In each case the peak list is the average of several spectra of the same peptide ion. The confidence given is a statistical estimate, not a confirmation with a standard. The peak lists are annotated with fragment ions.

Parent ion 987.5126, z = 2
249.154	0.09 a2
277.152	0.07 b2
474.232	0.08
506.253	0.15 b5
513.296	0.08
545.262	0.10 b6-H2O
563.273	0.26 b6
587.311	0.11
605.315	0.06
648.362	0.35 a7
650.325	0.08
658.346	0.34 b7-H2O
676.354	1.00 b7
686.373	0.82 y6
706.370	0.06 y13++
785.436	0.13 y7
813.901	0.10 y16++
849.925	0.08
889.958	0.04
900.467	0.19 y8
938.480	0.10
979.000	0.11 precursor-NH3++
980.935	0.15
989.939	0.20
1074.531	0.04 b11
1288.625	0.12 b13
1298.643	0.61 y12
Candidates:
* YLASAGLPDSVDVPVDLSR 90%
Backbone bonds with an ion: 8 of 18

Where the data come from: Organism of origin: Zea mays. Precursor fragmentation: CID.